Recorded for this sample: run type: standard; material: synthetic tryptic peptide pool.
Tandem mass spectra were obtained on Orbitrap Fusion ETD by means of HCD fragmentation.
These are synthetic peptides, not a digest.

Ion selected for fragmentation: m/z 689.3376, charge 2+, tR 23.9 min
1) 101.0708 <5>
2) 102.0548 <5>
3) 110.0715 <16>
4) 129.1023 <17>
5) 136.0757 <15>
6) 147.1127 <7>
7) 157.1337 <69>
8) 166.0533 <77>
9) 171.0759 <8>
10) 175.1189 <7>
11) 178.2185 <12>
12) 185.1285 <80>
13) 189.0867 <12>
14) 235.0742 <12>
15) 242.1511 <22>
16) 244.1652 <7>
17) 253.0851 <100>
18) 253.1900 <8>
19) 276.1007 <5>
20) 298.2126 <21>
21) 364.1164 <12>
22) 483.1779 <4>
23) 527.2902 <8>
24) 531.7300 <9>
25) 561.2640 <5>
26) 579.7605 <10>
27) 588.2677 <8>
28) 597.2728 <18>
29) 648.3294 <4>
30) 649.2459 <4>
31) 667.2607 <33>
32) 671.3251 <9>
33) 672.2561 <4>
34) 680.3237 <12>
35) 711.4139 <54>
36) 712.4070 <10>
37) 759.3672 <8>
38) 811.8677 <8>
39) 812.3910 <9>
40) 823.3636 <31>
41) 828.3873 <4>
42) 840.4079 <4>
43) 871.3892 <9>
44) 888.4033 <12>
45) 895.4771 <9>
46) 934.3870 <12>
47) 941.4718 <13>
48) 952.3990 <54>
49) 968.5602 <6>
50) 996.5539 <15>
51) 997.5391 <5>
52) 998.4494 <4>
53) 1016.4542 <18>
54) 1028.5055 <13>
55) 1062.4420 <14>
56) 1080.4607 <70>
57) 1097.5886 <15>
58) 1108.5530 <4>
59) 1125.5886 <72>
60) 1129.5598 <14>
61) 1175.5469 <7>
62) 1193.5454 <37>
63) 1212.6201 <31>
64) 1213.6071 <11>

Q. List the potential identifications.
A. ALLQERPSTESM(+15.99)
Confidence: near certain
Also possible: none

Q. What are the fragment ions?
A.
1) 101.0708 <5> imm Q
2) 102.0548 <5> imm E
3) 110.0715 <16> unassigned
4) 129.1023 <17> unassigned
5) 136.0757 <15> unassigned
6) 147.1127 <7> unassigned
7) 157.1337 <69> a2
8) 166.0533 <77> y1
9) 171.0759 <8> unassigned
10) 175.1189 <7> unassigned
11) 178.2185 <12> unassigned
12) 185.1285 <80> b2
13) 189.0867 <12> y2-CH4SO
14) 235.0742 <12> y2-H2O
15) 242.1511 <22> int LQ
16) 244.1652 <7> unassigned
17) 253.0851 <100> y2
18) 253.1900 <8> unassigned
19) 276.1007 <5> unassigned
20) 298.2126 <21> b3
21) 364.1164 <12> y3-H2O
22) 483.1779 <4> y4
23) 527.2902 <8> int LQER
24) 531.7300 <9> y9-H2O++
25) 561.2640 <5> unassigned
26) 579.7605 <10> unassigned
27) 588.2677 <8> y10-H2O++
28) 597.2728 <18> y10++
29) 648.3294 <4> unassigned
30) 649.2459 <4> y6-H2O
31) 667.2607 <33> y6
32) 671.3251 <9> unassigned
33) 672.2561 <4> unassigned
34) 680.3237 <12> unassigned
35) 711.4139 <54> b6
36) 712.4070 <10> b6 isotope
37) 759.3672 <8> y7-CH4SO
38) 811.8677 <8> unassigned
39) 812.3910 <9> unassigned
40) 823.3636 <31> y7
41) 828.3873 <4> unassigned
42) 840.4079 <4> unassigned
43) 871.3892 <9> unassigned
44) 888.4033 <12> y8-CH4SO
45) 895.4771 <9> unassigned
46) 934.3870 <12> y8-H2O
47) 941.4718 <13> unassigned
48) 952.3990 <54> y8
49) 968.5602 <6> a9
50) 996.5539 <15> b9
51) 997.5391 <5> unassigned
52) 998.4494 <4> unassigned
53) 1016.4542 <18> y9-CH4SO
54) 1028.5055 <13> unassigned
55) 1062.4420 <14> y9-H2O
56) 1080.4607 <70> y9
57) 1097.5886 <15> a10
58) 1108.5530 <4> b10-NH3
59) 1125.5886 <72> b10
60) 1129.5598 <14> y10-CH4SO
61) 1175.5469 <7> unassigned
62) 1193.5454 <37> y10
63) 1212.6201 <31> b11
64) 1213.6071 <11> b11 isotope

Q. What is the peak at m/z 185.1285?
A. You are looking at b2 at m/z 185.1285, which corresponds to the first 2 residues (AL), charge 1+.